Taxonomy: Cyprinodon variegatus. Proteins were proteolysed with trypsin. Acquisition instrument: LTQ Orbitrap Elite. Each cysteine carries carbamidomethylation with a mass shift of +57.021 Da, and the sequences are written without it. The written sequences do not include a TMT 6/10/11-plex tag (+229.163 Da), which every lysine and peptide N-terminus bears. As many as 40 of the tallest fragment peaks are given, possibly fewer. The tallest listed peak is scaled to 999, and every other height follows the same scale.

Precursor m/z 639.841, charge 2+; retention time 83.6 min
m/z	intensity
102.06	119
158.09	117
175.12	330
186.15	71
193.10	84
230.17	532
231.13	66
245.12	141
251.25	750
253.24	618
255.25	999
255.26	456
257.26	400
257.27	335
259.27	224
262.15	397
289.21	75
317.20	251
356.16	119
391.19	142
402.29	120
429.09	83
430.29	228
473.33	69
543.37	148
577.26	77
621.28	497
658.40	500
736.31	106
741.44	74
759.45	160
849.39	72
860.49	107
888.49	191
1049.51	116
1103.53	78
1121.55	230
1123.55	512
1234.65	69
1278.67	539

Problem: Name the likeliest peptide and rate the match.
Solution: SLLDTEESR
Estimated probability: 99%

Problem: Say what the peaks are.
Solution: y1 at 175.12, y2 at 262.15, y3 at 391.19, y5 at 621.28, y6 at 736.31, y7 at 849.39, b1 at 317.20, b2 at 430.29, b3 at 543.37, b4 at 658.40, b5 at 759.45, b6 at 888.49, y1-NH3 at 158.09, y2-NH3 at 245.12, b5-H2O at 741.44, a1 at 289.21, a2 at 402.29, a6 at 860.49, p at 1278.67, immonium E at 102.06, intact tag at 230.17

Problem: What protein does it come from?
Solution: Si:ch211-156l18.7 (A0A3Q2EF51), residues 365 to 373.

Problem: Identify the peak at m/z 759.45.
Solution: m/z 759.45, ion b5, the first 5 residues (SLLDT), charge 1+.

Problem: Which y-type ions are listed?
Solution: y1, y2, y3, y5, y6 and y7.

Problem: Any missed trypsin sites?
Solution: No missed sites.